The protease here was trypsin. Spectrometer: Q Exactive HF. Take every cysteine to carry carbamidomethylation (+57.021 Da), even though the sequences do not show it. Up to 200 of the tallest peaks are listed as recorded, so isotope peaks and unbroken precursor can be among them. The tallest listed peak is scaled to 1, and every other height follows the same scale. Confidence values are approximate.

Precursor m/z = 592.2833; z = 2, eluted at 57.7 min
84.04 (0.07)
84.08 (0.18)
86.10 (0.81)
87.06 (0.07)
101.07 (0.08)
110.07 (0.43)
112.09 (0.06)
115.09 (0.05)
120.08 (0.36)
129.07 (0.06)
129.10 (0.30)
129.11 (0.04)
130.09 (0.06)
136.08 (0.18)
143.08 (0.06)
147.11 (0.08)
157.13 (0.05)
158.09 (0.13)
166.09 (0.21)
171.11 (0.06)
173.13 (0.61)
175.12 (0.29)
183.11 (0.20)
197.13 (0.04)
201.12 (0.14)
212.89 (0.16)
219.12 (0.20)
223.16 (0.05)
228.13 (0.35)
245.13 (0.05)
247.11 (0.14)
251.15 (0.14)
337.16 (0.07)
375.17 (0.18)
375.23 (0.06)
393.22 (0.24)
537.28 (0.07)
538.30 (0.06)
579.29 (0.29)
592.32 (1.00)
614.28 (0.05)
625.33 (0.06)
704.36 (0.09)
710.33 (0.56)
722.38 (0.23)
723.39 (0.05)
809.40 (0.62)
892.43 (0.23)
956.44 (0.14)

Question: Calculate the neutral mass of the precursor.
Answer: Computed: 1182.552 Da. Method: (m/z − 1.00728) × 2.

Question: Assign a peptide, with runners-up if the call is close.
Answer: {"GAVM(+15.99)VMADFAR": 0.99}

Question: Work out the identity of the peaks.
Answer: 175.12: y1; 393.22: y3; 579.29: y5; 710.33: y6; 809.40: y7; 956.44: y8; 129.07: b2; 228.13: b3; 375.17: b4; 158.09: y1-17; 892.43: y8-64; 101.07: a2; 112.09: imm(R-17); 120.08: imm(F); 129.11: imm(R)

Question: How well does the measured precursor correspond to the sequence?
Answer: That is an error of -0.4 ppm, since the calculated m/z is 592.2836.

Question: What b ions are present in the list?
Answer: b2, b3 and b4.

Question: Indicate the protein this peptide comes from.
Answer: Hypoxanthine phosphoribosyltransferase (NS220_05295, A0A147EZC9, Microbacterium testaceum), residues 48 to 58; the same sequence is also encoded elsewhere (other genes: 4).

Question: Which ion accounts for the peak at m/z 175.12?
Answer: The signal at m/z 175.12 is annotated y1: the last residue (R), charge 1+.